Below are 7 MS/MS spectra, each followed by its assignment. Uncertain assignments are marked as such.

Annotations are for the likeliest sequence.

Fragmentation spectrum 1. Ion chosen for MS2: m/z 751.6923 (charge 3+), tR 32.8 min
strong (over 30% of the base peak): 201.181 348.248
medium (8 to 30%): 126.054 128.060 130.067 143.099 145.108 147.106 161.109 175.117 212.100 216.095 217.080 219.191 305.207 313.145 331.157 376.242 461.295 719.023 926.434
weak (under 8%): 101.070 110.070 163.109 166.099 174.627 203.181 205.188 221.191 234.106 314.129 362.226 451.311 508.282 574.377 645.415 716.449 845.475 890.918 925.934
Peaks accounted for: 175.12 y(1); 376.24 b(1); 719.02 precursor-H3PO4(3+); 101.07 immonium Q; 508.28 y(4)
Potential peptides:
- (itraq8)-AMEGGS(ph)QTNISREYVAR (long shot, 25%)
- (itraq8)-AMEGGSQTNIS(ph)REYVAR (long shot, 20%)
- (itraq8)-AMEGGSQTNISREY(ph)VAR (long shot, 5%)
- (itraq8)-AMEGGSQT(ph)NISREYVAR (long shot, 5%)
The fragments leave the site open.

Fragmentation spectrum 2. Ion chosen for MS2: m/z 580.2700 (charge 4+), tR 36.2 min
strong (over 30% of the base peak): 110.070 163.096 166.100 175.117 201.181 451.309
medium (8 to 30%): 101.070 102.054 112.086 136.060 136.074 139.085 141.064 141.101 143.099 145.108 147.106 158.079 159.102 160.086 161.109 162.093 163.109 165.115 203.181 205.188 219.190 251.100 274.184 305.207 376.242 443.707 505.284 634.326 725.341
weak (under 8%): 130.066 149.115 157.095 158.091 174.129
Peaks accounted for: 110.07 immonium H; 175.12 y(1); 102.05 immonium E; 136.07 immonium Y; 634.33 b(3); 376.24 b(1); 305.21 cleaved tag; 112.09 immonium R-NH3; 505.28 b(2); 443.71 b(5)(2+); 725.34 y(12)-H3PO4(2+); 274.18 y(2); 158.09 y(1)-NH3
Potential peptides:
- (itraq8)-AEEHDYES(ph)DLEVRSVR (toss-up, 45%)
- (itraq8)-AEEHDYESDLEVRS(ph)VR (long shot, 30%)
- (itraq8)-AEEHDY(ph)ESDLEVRSVR (long shot, 15%)
The fragments leave the site open.

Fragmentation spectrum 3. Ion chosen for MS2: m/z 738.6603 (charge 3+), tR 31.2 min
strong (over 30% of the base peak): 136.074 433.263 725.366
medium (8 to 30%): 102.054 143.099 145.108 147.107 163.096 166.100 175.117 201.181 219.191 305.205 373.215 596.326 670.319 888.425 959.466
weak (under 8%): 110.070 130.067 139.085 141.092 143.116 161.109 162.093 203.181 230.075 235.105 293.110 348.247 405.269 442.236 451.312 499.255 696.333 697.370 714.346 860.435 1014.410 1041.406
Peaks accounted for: 136.07 immonium Y; 725.37 b(3); 433.26 b(1); 373.22 y(3); 175.12 y(1); 888.43 b(4); 596.33 b(2); 959.47 b(5); 102.05 immonium E; 293.11 int YE; 714.35 y(7)-H3PO4; 442.24 y(4)-H3PO4; 697.37 a(3); 230.08 int DN; 405.27 a(1); 860.44 a(4); 235.11 int YA
Potential peptides:
- (itraq8)-QYEYAVDNDGNTS(ph)PTR (very likely, 95%)
Theoretical neutral mass: 2212.9581 Da
Intensity explained: 65%

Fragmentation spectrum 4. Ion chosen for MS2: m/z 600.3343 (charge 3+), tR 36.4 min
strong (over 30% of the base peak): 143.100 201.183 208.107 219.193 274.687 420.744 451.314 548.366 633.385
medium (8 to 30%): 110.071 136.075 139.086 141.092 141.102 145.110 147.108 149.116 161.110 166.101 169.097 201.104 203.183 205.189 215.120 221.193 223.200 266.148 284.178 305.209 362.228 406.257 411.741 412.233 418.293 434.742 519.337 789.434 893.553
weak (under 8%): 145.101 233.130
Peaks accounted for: 548.37 y(2); 451.31 y(1); 274.69 y(2)(2+); 633.39 b(3); 305.21 cleaved tag; 789.43 b(5)-H3PO4; 406.26 b(1); 519.34 b(2); 266.15 int PPA
Potential peptides:
- (itraq8)-TLNSS(ph)PPAVPK(itraq8) (likely, 75%)
- (itraq8)-TLNS(ph)SPPAVPK(itraq8) (long shot, 25%)
The fragments leave the site open.

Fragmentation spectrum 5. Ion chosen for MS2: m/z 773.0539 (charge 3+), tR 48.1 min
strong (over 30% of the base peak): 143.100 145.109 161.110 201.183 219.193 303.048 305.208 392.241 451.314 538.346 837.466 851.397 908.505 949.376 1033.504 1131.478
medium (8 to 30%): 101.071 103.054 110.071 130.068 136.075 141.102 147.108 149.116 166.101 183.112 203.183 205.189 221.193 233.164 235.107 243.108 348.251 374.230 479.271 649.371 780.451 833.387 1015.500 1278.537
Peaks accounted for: 538.35 y(2); 451.31 y(1); 1131.48 b(8)-H2O; 837.47 y(5); 949.38 b(6); 908.51 y(6); 392.24 b(1); 305.21 cleaved tag; 851.40 b(6)-H3PO4; 649.37 y(3)-NH3; 1278.54 b(9)-H2O; 101.07 immonium Q; 243.11 int AGN; 479.27 b(2); 780.45 y(4)
Potential peptides:
- (itraq8)-SSS(ph)TSDLSFIAGNQSK(itraq8) (toss-up, 60%)
- (itraq8)-SSST(ph)SDLSFIAGNQSK(itraq8) (long shot, 25%)
- (itraq8)-SSSTS(ph)DLSFIAGNQSK(itraq8) (long shot, 10%)
The fragments leave the site open.

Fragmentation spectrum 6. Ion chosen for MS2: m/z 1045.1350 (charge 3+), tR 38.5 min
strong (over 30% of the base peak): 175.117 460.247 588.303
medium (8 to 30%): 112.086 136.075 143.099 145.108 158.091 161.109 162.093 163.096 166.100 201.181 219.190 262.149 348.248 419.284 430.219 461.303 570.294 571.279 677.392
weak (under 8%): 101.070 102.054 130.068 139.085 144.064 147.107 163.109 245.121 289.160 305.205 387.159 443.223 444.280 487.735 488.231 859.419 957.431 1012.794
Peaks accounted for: 588.30 y(5); 175.12 y(1); 460.25 y(4); 571.28 y(5)-NH3; 570.29 y(5)-H2O; 677.39 b(3)-H3PO4; 112.09 immonium R-NH3; 158.09 y(1)-NH3; 262.15 y(2); 136.08 immonium Y; 430.22 y(7)(2+); 102.05 immonium E; 443.22 y(4)-NH3; 245.12 y(2)-NH3; 387.16 int DDR; 101.07 immonium Q; 487.74 y(8)(2+); 957.43 y(8)-NH3
Potential peptides:
- (itraq8)-RFS(ph)TETTSETVEEYDDRDQPTSR (long shot, 30%)
- (itraq8)-RFSTETTS(ph)ETVEEYDDRDQPTSR (long shot, 15%)
- (itraq8)-RFST(ph)ETTSETVEEYDDRDQPTSR (long shot, 15%)
- (itraq8)-RFSTET(ph)TSETVEEYDDRDQPTSR (long shot, 10%)
The fragments leave the site open.

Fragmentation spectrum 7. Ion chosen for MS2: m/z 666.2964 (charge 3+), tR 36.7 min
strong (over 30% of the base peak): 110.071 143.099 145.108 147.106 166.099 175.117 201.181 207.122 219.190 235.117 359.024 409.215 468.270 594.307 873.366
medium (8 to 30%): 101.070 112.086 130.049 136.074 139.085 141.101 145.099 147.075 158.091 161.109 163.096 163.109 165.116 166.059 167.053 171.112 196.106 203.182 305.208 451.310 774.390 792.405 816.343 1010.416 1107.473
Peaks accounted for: 110.07 immonium H; 873.37 y(7); 175.12 y(1); 409.22 y(3); 594.31 b(3)-H3PO4; 468.27 b(1); 196.11 y(3)-H2O(2+); 136.07 immonium Y; 816.34 y(6); 305.21 cleaved tag; 158.09 y(1)-NH3; 792.41 b(5)-H3PO4; 112.09 immonium R-NH3; 1107.47 y(9); 1010.42 y(8)
Potential peptides:
- (itraq8)-YGS(ph)PTPHGYEDFSR (very likely, 90%)
- (itraq8)-YGSPT(ph)PHGYEDFSR (long shot, 10%)
The fragments leave the site open.
Theoretical neutral mass: 1995.8671 Da
Intensity explained: 40%

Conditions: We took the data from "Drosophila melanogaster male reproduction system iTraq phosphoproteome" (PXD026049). Species sampled: Drosophila melanogaster. Conditions of this sample: material: male reproductive system (testis, accessory gland, ejaculatory duct, ejaculatory bulb); extract: TiO2 phosphopeptide enrichment; mixed conditions: Wolbachia wMel-infected and uninfected males, 3 replicates each. Protein digestion was performed with trypsin. Mass spectrometer Q Exactive HF, fragmentation HCD.